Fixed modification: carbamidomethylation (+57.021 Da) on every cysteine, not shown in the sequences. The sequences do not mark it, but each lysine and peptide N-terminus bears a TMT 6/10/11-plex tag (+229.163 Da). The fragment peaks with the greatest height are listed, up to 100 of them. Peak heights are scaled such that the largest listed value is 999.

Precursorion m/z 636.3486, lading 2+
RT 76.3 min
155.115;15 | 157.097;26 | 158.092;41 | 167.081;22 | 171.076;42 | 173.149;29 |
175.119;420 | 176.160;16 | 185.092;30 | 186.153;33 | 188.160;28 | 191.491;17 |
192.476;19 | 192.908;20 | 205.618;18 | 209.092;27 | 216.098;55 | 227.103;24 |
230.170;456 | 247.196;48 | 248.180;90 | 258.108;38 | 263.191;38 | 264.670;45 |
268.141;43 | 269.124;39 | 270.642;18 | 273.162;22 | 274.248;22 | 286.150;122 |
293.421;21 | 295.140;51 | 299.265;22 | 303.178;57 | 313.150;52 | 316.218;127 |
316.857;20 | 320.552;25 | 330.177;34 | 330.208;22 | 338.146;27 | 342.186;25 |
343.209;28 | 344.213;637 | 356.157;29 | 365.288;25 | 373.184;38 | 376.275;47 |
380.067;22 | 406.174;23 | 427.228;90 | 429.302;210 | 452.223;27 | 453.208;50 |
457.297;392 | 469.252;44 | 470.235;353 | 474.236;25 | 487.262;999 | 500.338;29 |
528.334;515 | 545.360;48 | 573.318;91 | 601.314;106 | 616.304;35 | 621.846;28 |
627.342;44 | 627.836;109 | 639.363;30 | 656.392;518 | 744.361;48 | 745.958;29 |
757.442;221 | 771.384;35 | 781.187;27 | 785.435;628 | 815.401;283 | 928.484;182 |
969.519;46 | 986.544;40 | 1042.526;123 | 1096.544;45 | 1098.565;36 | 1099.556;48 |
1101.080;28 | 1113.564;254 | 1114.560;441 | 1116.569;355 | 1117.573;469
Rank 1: NLAQEPSQR
Certainty: 99%
Competing matches: none
Calculated mass: 1270.6833 Da | Mass error: -0.5 ppm | Share of listed intensity explained: 67% | Bonds covered: 7 of 8 | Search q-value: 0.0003 | Protein: Lethal(2) giant larvae protein homolog 1 (LLGL1, Q15334)
Labelled peaks:
| m/z | ion |
|---|---|
| 157.10 | int(PS-CO) |
| 158.09 | y1-NH3 |
| 167.08 | int(PS-H2O) |
| 175.12 | y1 |
| 185.09 | int(PS) |
| 209.09 | int(EP-H2O) |
| 216.10 | int(SQ) |
| 227.10 | int(EP) |
| 230.17 | whole tag |
| 258.11 | int(QE) |
| 286.15 | y2-NH3 |
| 295.14 | int(PSQ-H2O) |
| 303.18 | y2 |
| 313.15 | int(PSQ) |
| 316.22 | a1 |
| 344.21 | b1 |
| 373.18 | y3-NH3 |
| 429.30 | a2 |
| 457.30 | b2 |
| 469.25 | y4-H2O |
| 470.24 | y4-NH3 |
| 487.26 | y4 |
| 500.34 | a3 |
| 528.33 | b3 |
| 616.30 | y5 |
| 627.34 | prec-H2O^2+ |
| 627.84 | prec-NH3^2+ |
| 639.36 | b4-NH3 |
| 656.39 | b4 |
| 744.36 | y6 |
| 757.44 | a5 |
| 785.44 | b5 |
| 815.40 | y7 |
| 928.48 | y8 |
| 969.52 | b7 |

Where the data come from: Taxon: Homo sapiens. Recorded for this sample: material: lung tissue; clinical group: never-smoker lung adenocarcinoma without EGFR or ALK alteration; extract: tryptic peptides, high-pH reversed-phase fraction, global proteome; fraction: 5. The sample was digested using trypsin. Instrument: Q Exactive, HCD.